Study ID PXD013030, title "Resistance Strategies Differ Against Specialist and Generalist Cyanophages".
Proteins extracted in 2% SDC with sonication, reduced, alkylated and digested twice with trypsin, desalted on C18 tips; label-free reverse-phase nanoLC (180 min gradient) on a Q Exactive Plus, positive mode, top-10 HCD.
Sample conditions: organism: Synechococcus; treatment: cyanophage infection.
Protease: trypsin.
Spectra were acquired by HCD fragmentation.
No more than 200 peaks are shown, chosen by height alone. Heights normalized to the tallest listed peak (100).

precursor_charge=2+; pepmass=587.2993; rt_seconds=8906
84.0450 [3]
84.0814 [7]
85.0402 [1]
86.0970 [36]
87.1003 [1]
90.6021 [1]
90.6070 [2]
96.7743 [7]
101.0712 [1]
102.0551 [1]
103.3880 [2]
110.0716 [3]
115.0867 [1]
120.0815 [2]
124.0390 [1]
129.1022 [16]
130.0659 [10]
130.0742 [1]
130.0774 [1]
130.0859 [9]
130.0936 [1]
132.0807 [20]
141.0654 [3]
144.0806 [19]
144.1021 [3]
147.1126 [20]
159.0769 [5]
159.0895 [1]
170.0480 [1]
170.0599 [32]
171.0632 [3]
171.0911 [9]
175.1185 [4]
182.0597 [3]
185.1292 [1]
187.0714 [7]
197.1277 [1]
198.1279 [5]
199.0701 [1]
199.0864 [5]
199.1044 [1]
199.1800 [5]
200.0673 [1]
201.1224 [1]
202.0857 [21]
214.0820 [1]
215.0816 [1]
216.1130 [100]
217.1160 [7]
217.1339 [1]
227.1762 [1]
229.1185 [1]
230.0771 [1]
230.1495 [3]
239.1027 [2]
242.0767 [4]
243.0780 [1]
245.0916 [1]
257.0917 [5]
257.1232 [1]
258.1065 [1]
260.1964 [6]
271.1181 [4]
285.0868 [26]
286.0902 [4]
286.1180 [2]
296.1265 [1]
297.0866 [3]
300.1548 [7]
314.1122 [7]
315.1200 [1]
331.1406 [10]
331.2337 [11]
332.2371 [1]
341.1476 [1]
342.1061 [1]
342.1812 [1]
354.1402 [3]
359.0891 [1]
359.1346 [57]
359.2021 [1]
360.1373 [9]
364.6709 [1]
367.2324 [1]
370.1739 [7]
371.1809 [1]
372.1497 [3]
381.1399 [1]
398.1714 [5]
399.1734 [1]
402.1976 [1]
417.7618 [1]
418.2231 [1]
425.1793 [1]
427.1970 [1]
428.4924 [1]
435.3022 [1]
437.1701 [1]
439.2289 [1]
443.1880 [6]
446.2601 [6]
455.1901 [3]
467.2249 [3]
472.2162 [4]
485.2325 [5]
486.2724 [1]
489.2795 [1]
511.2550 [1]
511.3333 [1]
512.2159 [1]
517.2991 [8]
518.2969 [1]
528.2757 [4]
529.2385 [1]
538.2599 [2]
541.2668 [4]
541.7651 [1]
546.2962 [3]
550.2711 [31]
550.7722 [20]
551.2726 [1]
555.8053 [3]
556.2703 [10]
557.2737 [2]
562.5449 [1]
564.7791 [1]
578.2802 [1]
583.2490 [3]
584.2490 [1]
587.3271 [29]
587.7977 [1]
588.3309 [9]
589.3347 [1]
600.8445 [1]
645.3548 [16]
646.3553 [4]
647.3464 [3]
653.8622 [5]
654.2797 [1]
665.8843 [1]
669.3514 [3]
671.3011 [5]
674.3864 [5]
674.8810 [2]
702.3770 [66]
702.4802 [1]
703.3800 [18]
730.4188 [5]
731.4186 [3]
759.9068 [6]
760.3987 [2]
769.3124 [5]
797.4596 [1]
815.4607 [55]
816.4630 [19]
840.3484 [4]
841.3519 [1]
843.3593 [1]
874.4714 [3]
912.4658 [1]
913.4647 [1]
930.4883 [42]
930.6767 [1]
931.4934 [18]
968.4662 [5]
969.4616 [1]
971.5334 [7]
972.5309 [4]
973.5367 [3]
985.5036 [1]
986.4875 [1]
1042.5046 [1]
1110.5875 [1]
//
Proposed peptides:
* [Carbamidomethyl]-WDLGGAADAIK (prob. 85%)
PTMs: carbamidomethylation on the N-terminus; Formula: C52H80N14O17; Matched intensity: 53%; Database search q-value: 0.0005; Precursor neutral mass: 1172.584 Da
Fragment ions: 147.1126 = y1 +K | 260.1964 = y2 +I | 331.2337 = y3 +A | 446.2601 = y4 +D | 517.2991 = y5 +A | 645.3548 = y7 +GA | 702.3770 = y8 +G | 815.4607 = y9 +L | 930.4883 = y10 +D | 359.1346 = b2 +[Carbamidomethyl]-WD | 472.2162 = b3 +L | 529.2385 = b4 +G | 843.3593 = b8 | 129.1022 = y1-H2O | 130.0859 = y1-NH3 | 913.4647 = y10-NH3 | 216.1130 = a1 | 331.1406 = a2 | 159.0769 = internal-AD-CO | 185.1292 = internal-AI | 187.0714 = internal-AD | 201.1224 = internal-DL-CO | 229.1185 = internal-DL | 257.1232 = internal-GGAA | 258.1065 = internal-AAD | 300.1548 = internal-DAI | 84.0814 = imm. K-NH3 | 86.0970 = imm. L/I | 159.0895 = imm. W | 87.1003 = imm. L/I isotope | 217.1160 = a1 isotope | 332.2371 = y3 isotope | 360.1373 = b2 isotope | 646.3553 = y7 isotope | 703.3800 = y8 isotope | 816.4630 = y9 isotope | 931.4934 = y10 isotope